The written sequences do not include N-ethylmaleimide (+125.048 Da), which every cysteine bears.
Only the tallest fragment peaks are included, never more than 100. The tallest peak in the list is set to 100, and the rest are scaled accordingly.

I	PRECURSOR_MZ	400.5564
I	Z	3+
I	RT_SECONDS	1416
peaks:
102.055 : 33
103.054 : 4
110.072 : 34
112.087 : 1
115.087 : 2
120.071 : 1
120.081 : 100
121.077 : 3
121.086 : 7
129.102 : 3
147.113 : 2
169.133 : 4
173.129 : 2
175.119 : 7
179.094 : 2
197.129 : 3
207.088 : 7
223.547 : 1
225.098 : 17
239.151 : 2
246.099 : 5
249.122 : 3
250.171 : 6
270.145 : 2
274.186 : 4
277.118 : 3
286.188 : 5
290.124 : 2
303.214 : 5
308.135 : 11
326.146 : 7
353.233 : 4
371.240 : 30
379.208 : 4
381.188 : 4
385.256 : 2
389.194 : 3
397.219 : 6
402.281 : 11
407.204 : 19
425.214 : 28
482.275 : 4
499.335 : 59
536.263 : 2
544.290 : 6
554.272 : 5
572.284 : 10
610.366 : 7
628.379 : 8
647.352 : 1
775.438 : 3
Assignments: 120.08 is immonium F; 499.34 is y4; 110.07 is immonium H; 102.06 is immonium E; 425.21 is b4; 407.20 is b4-H2O; 225.10 is b2; 308.14 is b3-H2O; 402.28 is y3; 572.28 is b5; 628.38 is y5; 326.15 is b3; 207.09 is b2-H2O; 610.37 is y5-H2O; 121.09 is immonium F 13C; 397.22 is a4; 250.17 is y4++; 544.29 is a5; 554.27 is b5-H2O; 303.21 is y2; 286.19 is y2-NH3; 169.13 is int. PV-CO; 482.28 is int. EPVR; 353.23 is int. PVR; 249.12 is int. FE-CO; 197.13 is int. PV; 129.10 is y1-H2O; 277.12 is int. FE; 385.26 is y3-NH3; 147.11 is y1; 112.09 is immonium R-NH3
Top candidate: HSTVFEPVRK
ID confidence: secure, 99%
Modified residues: none | Monoisotopic mass: 1198.6459 Da | Precursor mass error: +1.3 ppm | Bond coverage: 8 of 9 | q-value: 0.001 | Protein match: Dipeptide-binding protein (dppA, P23847) | Species: Escherichia coli | Specificity: one end was not made by the enzyme | Order taken from the database: H1-S2

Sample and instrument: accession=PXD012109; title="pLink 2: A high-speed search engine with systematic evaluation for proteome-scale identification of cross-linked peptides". Sample origin: Escherichia coli. E. coli BL21 grown in unlabeled or 15N M9, cells mixed 1:1; periplasmic proteins released by osmotic shock with NEM, TCA precipitated, trypsin digested, fractionated; nano LC-MS/MS on Q Exactive HF. The sample: material: periplasmic proteins; medium: M9 medium; mixed: unlabeled and 15N-labeled cells; fraction: 7. Cleaved with trypsin. Ions fragmented via HCD.